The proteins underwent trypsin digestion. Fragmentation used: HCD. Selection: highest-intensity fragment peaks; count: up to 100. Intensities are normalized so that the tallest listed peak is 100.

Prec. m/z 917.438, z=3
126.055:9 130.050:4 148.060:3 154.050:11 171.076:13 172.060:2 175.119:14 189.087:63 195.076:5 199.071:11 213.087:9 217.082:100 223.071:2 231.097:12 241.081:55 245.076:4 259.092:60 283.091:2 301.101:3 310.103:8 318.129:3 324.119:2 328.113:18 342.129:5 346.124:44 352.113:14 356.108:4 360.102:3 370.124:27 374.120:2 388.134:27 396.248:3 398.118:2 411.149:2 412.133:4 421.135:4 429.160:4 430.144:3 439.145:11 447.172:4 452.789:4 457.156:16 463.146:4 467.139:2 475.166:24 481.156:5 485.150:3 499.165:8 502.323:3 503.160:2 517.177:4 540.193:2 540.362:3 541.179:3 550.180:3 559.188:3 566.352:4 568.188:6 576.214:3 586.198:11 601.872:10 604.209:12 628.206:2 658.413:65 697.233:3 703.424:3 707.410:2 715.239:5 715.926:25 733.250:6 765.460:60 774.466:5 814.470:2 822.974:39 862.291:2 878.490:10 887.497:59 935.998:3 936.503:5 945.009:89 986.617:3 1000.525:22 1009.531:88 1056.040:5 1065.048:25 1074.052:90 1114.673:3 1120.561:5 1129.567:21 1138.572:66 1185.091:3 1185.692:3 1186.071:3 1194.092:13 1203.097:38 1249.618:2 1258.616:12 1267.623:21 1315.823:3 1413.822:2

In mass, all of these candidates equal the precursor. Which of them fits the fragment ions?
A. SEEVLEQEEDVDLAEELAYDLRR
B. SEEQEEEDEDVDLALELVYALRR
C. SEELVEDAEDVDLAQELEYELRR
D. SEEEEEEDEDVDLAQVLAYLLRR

Answer: D
A count of matched b and y ions gives 5 for A, 5 for B, 5 for C and 24 for D.

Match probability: 0.99
Assigned peaks: 175.119 -> y1 | 189.087 -> a2 | 199.071 -> b2-H2O | 217.082 -> b2 | 231.097 -> int. EE-CO | 241.081 -> int. EE-H2O | 245.076 -> int. ED | 259.092 -> int. EE | 318.129 -> a3 | 328.113 -> b3-H2O | 346.124 -> b3 | 356.108 -> int. EED-H2O | 360.102 -> int. DED | 370.124 -> int. EEE-H2O | 374.120 -> int. EED | 388.134 -> int. EEE | 396.248 -> y6^2 | 447.172 -> a4 | 452.789 -> y7^2 | 457.156 -> b4-H2O | 475.166 -> b4 | 502.323 -> y8^2 | 503.160 -> int. EEED | 517.177 -> int. EEEE | 540.362 -> y4-NH3 | 566.352 -> y9^2 | 576.214 -> a5 | 586.198 -> b5-H2O | 601.872 -> y10^2 | 604.209 -> b5 | 658.413 -> y11^2 | 703.424 -> y5-NH3 | 707.410 -> y12-NH3^2 | 715.239 -> b6-H2O | 715.926 -> y12^2 | 733.250 -> b6 | 765.460 -> y13^2 | 774.466 -> y6-NH3 | 822.974 -> y14^2 | 862.291 -> b7 | 878.490 -> y15-H2O^2 | 887.497 -> y15^2 | 935.998 -> y16-H2O^2 | 936.503 -> y16-NH3^2 | 945.009 -> y16^2 | 986.617 -> y8-NH3 | 1000.525 -> y17-H2O^2 | 1009.531 -> y17^2 | 1065.048 -> y18-H2O^2 | 1074.052 -> y18^2 | 1114.673 -> y9-NH3 | 1129.567 -> y19-H2O^2 | 1138.572 -> y19^2 | 1194.092 -> y20-H2O^2 | 1203.097 -> y20^2 | 1258.616 -> y21-H2O^2 | 1267.623 -> y21^2 | 1315.823 -> y11 | 1413.822 -> y12-NH3